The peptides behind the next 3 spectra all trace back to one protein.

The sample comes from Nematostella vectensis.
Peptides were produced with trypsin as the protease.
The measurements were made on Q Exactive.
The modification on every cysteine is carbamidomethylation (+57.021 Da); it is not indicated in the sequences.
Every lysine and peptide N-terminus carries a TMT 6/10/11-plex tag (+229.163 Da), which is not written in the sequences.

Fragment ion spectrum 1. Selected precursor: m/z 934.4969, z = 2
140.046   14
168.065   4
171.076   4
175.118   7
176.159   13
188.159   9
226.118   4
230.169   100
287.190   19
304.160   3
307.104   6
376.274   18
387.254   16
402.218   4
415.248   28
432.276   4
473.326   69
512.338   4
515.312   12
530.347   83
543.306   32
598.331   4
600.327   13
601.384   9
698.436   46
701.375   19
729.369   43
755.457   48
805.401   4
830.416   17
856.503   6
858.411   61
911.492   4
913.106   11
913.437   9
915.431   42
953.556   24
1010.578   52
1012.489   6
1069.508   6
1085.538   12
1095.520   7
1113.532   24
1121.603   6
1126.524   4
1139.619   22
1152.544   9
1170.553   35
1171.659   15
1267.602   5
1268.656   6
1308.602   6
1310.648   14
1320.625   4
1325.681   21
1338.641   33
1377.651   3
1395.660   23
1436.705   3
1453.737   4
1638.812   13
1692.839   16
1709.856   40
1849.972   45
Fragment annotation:
376.274 y1 +K
473.326 y2 +P
530.347 y3 +G
601.384 y4 +A
698.436 y5 +P
755.457 y6 +G
856.503 y7 +T
953.556 y8 +P
1010.578 y9 +G
1139.619 y10 +E
1268.656 y11 +E
1325.681 y12 +G
1453.737 y13 +Q
287.190 b1 +G
415.248 b2 +Q
543.306 b3 +Q
600.327 b4 +G
729.369 b5 +E
858.411 b6 +E
915.431 b7 +G
1012.489 b8 +P
1113.532 b9 +T
1170.553 b10 +G
1267.602 b11 +P
1338.641 b12 +A
1395.660 b13 +G
512.338 y3-18
1121.603 y10-18
1436.705 y13-17
1095.520 b9-18
1152.544 b10-18
1320.625 b12-18
1377.651 b13-18
387.254 a2
515.312 a3
701.375 a5
830.416 a6
1085.538 a9
1310.648 a12
226.118 int. GPA
230.169 cleaved tag
Suggested sequence: GQQGEEGPTGPAGPK (99%)

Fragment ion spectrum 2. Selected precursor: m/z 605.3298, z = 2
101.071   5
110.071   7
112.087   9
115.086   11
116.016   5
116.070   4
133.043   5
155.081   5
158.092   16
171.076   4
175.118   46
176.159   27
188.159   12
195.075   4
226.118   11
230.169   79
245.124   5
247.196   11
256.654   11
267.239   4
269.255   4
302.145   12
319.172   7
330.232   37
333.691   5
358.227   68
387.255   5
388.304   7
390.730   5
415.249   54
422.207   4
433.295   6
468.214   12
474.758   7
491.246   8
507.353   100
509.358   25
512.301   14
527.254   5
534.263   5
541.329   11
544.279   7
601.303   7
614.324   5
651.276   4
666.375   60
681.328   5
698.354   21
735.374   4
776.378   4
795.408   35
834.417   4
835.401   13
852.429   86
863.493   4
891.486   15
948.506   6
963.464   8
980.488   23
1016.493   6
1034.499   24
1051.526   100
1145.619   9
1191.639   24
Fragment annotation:
175.118 y1 +R
319.172 y3 +GS
544.279 y5 +PQ
601.303 y6 +G
698.354 y7 +P
795.408 y8 +P
852.429 y9 +G
358.227 b1 +Q
415.249 b2 +G
512.301 b3 +P
666.375 b5 +PG
891.486 b7 +PQ
948.506 b8 +G
158.092 y1-17
245.124 y2-17
302.145 y3-17
527.254 y5-17
681.328 y7-17
834.417 y9-18
835.401 y9-17
330.232 a1
387.255 a2
863.493 a7
155.081 int. GP
226.118 int. PQ
534.263 int. PPGPQG
101.071 imm. Q
112.087 imm. R-17
230.169 cleaved tag
Suggested sequence: QGPPGPQGSR (99%)

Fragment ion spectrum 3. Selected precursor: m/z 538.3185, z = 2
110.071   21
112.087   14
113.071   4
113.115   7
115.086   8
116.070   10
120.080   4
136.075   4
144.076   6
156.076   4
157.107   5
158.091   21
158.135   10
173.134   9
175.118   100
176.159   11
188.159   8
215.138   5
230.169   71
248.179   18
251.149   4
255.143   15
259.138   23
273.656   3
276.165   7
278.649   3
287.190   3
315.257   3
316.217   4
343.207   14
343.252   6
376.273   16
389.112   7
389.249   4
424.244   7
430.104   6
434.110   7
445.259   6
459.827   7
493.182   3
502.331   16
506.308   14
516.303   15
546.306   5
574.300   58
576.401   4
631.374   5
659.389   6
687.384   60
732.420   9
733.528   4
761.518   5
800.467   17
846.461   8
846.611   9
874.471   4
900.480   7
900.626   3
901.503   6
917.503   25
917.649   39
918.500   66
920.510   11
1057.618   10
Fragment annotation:
175.118 y1 +R
276.165 y2 +T
389.249 y3 +I
502.331 y4 +I
631.374 y5 +E
732.420 y6 +T
445.259 b2 +NT
574.300 b3 +E
687.384 b4 +I
800.467 b5 +I
157.107 y1-18
158.091 y1-17
259.138 y2-17
316.217 a1
546.306 a3
659.389 a4
112.087 imm. R-17
230.169 cleaved tag
Suggested sequence: NTEIITR (99%)

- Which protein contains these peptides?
  Fibrillar collagen NC1 domain-containing protein (NEMVEDRAFT_v1g80945, A7RG67).

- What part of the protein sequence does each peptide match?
  GQQGEEGPTGPAGPK (31-45), QGPPGPQGSR (101-110), NTEIITR (498-504).

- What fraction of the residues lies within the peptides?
  Coverage = 32/631 residues = 5%.